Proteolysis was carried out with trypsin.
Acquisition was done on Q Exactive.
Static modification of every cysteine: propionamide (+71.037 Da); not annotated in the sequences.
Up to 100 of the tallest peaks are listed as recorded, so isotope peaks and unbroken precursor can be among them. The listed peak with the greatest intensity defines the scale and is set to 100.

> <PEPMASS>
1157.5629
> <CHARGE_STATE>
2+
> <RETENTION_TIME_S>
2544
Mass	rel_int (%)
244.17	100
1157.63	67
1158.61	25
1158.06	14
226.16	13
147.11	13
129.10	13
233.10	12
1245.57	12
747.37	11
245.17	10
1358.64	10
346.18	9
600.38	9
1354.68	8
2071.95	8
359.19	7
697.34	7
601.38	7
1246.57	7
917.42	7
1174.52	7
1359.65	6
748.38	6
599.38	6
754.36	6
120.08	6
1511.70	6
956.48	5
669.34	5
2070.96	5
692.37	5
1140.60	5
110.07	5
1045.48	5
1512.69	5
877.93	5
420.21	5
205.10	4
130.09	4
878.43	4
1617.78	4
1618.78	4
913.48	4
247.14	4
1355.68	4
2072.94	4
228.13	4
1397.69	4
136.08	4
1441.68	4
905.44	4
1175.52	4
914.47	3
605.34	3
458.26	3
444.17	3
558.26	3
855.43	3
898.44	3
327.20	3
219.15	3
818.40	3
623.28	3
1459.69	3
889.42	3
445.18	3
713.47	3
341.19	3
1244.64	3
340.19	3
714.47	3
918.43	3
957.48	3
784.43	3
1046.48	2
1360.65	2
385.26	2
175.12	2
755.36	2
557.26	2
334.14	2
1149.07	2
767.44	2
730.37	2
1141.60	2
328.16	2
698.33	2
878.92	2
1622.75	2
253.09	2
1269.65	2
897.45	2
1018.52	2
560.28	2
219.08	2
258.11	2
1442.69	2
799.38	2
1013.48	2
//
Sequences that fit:
1. TMLVDHGYQEAITYSFVDPK (0.99)
Calculated mass: 2313.0987 Da; Mass error: +5.4 ppm; Cleavages seen: 17 of 19; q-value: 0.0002; Measured neutral mass: 2313.111 Da; Order taken from the database: T1-M2, V4-D5
Peak labels: Imm-H 110.07; Imm-F 120.08; y1-H2O 129.10; y1-NH3 130.09; Imm-Y 136.08; y1 147.11; a2 205.10; FV-CO internal 219.15; y2-H2O 226.16; b2 233.10; y2 244.17; y2 iso1 245.17; FV internal 247.14; DH internal 253.09; QE internal 258.11; y3-H2O 341.19; b3 346.18; y3 359.19; y4 458.26; b5 560.28; y5 605.34; b11^2 623.28; a6 669.34; y6 692.37; b6 697.34; b6 iso1 698.33; b7 754.36; b7 iso1 755.36; y7 855.43; y15^2 877.93; y15^2 iso1 878.43; y15^2 iso2 878.92; a8 889.42; b8 917.42; b8 iso1 918.43; y8 956.48; y8 iso1 957.48; b9 1045.48; b9 iso1 1046.48; y10 1140.60; y10 iso1 1141.60; b10 1174.52; b10 iso1 1175.52; b11 1245.57; b11 iso1 1246.57; y11 1269.65; b12 1358.64; b12 iso1 1359.65; b12 iso2 1360.65; y12 1397.69; b13-H2O 1441.68; b13-H2O iso1 1442.69; b13 1459.69; y14 1617.78; y14 iso1 1618.78; b14 1622.75; b18 2070.96; b18 iso1 2071.95; b18 iso2 2072.94